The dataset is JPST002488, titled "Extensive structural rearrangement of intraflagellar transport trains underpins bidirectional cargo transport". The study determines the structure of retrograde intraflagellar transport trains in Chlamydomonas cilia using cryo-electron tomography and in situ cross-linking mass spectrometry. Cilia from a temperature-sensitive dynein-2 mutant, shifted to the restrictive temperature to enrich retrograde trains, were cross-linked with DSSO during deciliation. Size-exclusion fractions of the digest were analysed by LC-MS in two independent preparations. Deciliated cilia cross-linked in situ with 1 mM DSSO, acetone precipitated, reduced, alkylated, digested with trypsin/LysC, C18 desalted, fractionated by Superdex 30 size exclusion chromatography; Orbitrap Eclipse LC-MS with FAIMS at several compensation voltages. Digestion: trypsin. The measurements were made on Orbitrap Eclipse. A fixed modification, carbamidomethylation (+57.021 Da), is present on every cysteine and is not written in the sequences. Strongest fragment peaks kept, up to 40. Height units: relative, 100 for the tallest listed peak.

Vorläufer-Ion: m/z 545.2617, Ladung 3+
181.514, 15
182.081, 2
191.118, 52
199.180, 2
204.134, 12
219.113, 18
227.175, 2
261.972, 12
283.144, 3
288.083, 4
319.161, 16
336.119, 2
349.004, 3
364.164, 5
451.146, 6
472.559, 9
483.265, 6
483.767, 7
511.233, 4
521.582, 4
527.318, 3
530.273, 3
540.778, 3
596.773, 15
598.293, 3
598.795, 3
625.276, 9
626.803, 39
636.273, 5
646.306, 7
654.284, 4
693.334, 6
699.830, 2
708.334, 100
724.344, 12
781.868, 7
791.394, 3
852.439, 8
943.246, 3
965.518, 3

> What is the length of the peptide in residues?
The peptide is 14 residues long.

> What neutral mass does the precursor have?
1632.763 Da = 3 × (m/z − 1.00728).

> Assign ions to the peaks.
191.118 (a2), 204.134 (y2), 219.113 (b2), 288.083 (int(GDD)), 336.119 (int(YGD)), 364.164 (y3), 451.146 (int(YGDD)), 472.559 (y12+++), 483.265 (y8++), 483.767 (y8++ M+1), 511.233 (y4), 521.582 (y13+++), 540.778 (y9++), 598.293 (y10++), 598.795 (y10++ M+1), 625.276 (y5), 626.803 (y11++), 708.334 (y12++), 724.344 (y6), 781.868 (y13++), 852.439 (y7), 965.518 (y8)

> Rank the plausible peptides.
AFYGDDLKVNFCGK, very strong, 99%